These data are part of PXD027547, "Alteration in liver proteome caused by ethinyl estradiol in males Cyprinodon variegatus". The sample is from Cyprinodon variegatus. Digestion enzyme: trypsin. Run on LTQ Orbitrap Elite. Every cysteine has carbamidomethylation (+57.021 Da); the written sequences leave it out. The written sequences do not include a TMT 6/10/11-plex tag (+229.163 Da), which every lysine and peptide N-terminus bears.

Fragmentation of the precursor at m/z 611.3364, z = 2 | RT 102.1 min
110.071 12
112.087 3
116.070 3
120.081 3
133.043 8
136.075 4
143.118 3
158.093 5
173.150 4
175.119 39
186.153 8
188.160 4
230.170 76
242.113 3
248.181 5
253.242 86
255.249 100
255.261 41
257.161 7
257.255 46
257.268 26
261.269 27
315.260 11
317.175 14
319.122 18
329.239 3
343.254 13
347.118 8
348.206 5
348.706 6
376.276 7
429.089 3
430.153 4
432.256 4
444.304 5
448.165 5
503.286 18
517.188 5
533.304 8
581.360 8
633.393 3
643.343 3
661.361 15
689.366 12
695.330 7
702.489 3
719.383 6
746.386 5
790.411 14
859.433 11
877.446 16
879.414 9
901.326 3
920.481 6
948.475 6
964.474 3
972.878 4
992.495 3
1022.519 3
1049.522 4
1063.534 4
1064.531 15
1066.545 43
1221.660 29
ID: ICWTSAVR - 0.99
Modified residues: only the fixed ones | Formula: C51[13C]4H89N14[15N]O14S | Precursor error: +3.6 ppm | Matched intensity: 35% | Bond coverage: 7 of 7 | Observed mass: 1220.658 Da
Fragment matches: imm(R-NH3) = 112.087 | imm(C(cam)) = 133.043 | y1-NH3 = 158.093 | y1 = 175.119 | intact tag = 230.170 | y2-NH3 = 257.161 | a1 = 315.260 | b1 = 343.254 | int(CWT-H2O) = 430.153 | y4 = 432.256 | int(CWT) = 448.165 | b2 = 503.286 | y5 = 533.304 | b3 = 689.366 | y6 = 719.383 | b4 = 790.411 | b5-H2O = 859.433 | b5 = 877.446 | y7 = 879.414 | a6 = 920.481 | b6 = 948.475 | precursor = 1221.660